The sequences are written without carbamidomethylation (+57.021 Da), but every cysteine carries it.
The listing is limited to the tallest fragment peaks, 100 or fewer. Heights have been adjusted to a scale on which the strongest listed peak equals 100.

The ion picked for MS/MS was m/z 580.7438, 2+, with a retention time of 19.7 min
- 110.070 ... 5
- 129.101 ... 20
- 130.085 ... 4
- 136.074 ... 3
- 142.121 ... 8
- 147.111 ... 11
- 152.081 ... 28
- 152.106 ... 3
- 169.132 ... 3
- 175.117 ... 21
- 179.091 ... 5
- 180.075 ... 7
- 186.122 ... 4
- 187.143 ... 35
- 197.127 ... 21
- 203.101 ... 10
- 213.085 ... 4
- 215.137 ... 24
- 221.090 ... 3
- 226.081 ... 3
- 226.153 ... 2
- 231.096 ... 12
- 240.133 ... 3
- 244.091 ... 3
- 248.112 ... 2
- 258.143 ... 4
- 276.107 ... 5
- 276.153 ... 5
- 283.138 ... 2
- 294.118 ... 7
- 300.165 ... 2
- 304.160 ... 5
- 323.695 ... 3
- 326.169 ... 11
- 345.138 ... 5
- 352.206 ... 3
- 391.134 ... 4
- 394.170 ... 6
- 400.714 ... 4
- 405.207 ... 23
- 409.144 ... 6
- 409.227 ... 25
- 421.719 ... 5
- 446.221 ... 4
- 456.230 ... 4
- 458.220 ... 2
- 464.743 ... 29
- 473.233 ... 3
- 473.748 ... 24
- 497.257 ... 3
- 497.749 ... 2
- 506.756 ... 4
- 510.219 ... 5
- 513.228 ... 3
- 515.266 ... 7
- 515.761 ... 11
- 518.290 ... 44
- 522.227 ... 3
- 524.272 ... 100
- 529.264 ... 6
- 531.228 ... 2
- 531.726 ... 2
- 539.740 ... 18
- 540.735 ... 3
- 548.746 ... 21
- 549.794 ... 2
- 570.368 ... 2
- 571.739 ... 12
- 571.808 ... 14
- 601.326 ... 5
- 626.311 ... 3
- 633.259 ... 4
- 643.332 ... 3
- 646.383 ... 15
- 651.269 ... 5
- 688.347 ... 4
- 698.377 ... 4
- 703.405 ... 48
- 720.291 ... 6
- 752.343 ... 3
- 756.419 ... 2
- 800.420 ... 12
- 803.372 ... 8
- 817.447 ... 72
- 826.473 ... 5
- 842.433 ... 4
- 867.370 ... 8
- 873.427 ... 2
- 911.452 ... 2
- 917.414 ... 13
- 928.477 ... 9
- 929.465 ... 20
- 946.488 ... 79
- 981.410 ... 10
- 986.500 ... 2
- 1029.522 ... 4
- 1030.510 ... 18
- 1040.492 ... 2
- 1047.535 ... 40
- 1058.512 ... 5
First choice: [Acetyl]-HNDLESM[Oxidation]EK
P(correct): 0.40
Matched peaks: imm(H) at 110.070, y1-H2O+ at 129.101, y1-NH3+ at 130.085, y1+ at 147.111, a1+ at 152.081, b1+ at 180.075, y2-H2O+ at 258.143, b2-H2O+ at 276.107, y2+ at 276.153, b2+ at 294.118, b3-H2O+ at 391.134, b3+ at 409.144, y4-CH4SO+ at 446.221, y4+ at 510.219, b4+ at 522.227, parent-CH4SO++ at 548.746, parent-H2O++ at 571.739, b5-H2O+ at 633.259, b5+ at 651.269, y6-CH4SO+ at 688.347, b6-H2O+ at 720.291, y6+ at 752.343, y7-CH4SO+ at 803.372, y7+ at 867.370, y8-CH4SO+ at 917.414, y8+ at 981.410

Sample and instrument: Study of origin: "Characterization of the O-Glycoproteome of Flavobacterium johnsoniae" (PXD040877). The analysed material came from Flavobacterium johnsoniae UW101. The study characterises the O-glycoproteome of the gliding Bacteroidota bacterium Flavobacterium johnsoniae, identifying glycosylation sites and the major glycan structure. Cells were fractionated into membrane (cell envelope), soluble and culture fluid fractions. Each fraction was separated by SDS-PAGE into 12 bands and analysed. Sample conditions: strain: UW101; material: soluble fraction; extract: SDS-PAGE gel bands, trypsin digest. The peptides result from digestion with trypsin. The experiment used Orbitrap Fusion Lumos as its mass spectrometer.